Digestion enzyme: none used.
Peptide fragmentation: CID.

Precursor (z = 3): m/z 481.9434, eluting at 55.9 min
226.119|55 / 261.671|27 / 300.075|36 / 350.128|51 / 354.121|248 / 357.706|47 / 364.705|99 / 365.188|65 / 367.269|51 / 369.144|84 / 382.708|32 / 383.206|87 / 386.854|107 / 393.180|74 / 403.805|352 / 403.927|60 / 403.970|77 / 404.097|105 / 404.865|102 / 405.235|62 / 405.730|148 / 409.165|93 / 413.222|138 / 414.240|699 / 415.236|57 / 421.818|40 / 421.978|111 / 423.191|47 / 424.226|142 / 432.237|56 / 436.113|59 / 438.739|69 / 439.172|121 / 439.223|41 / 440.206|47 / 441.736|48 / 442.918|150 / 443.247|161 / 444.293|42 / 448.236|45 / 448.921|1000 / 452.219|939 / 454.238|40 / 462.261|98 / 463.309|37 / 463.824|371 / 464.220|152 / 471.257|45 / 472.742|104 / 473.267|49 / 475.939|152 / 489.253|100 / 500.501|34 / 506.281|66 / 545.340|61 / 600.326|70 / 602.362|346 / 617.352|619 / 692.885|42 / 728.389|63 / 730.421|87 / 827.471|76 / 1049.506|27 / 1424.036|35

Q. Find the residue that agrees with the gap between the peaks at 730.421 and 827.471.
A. The distance between the peaks is 97.050, which fits the residue mass of proline (P), 97.053.

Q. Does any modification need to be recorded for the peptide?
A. No, there is none to report.

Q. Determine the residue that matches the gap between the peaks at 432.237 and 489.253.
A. A residue mass of 57.021, that of glycine (G), matches the observed gap of 57.016.

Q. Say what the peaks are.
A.
  414.240 y8++
  617.352 b6
  602.362 y6
  475.939 p-H2O+++
  405.730 y8-NH3++
  413.222 b8-NH3++
  489.253 b5
  730.421 y7
  827.471 y8
  600.326 b6-NH3
  405.235 y8-H2O++
  545.340 y5
  432.237 b4
  441.736 b9-NH3++
  357.706 b7++
  444.293 y4

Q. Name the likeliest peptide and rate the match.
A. RGAFGKPQGTVARV (prob. 99%)

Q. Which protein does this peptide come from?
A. Ribosomal protein uL16-like (RPL10L, Q96L21), residues 116 to 129; number of other genes with the same peptide: 1.

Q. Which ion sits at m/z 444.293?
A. The ion y4 accounts for m/z 444.293: the last 4 residues (VARV), charge 1+.